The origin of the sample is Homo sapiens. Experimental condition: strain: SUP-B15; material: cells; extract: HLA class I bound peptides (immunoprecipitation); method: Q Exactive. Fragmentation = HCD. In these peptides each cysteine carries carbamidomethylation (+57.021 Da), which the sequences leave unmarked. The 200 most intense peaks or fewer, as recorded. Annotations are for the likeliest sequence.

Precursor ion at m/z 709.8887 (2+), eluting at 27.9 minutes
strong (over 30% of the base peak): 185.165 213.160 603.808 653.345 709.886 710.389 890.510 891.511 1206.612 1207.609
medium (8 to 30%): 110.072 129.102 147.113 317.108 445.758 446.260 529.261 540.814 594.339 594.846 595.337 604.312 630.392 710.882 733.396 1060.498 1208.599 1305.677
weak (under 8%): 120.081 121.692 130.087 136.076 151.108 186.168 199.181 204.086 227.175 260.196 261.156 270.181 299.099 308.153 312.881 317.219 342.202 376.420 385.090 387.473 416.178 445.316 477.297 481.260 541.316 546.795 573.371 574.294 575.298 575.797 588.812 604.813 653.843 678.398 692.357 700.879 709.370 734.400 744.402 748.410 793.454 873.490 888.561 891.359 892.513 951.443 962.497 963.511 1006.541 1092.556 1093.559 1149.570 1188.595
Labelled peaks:
  129.102 y1-H2O
  130.087 y1-NH3
  136.076 immonium Y
  147.113 y1
  185.165 a2
  186.168 a2 13C
  213.160 b2
  260.196 y2
  270.181 b3
  317.108 int. GGSD
  317.219 y3
  445.316 y4
  445.758 y8 2+
  446.260 y8 2+ 13C
  529.261 b6
  573.371 y5
  574.294 int. PYGQK
  575.298 y11 2+
  575.797 y11 2+ 13C
  603.808 y12 2+
  604.312 y12 2+ 13C
  604.813 y12 2+ 13C2
  630.392 y6
  653.345 y13 2+
  653.843 y13 2+ 13C
  700.879 precursor-H2O 2+
  709.886 precursor 2+
  710.389 precursor 2+ 13C
  793.454 y7
  873.490 y8-NH3
  890.510 y8
  891.511 y8 13C
  892.513 y8 13C2
  1092.556 y10
  1093.559 y10 13C
  1188.595 y12-H2O
  1206.612 y12
  1207.609 y12 13C
  1305.677 y13
Proposed peptides: {"IVGGSDPYGQKGLK": "confident"}
PTMs: none; Formula: C63H103N17O20; Theoretical neutral mass: 1417.7565 Da; Error: +4.5 ppm; Explained intensity: 76%; Bond coverage: 12 of 13; Protein: Influenza virus NS1A-binding protein (IVNS1ABP, Q9Y6Y0); Residues: 467-480; Precursor neutral mass: 1417.763 Da; Stretches of unproven order: S5-D6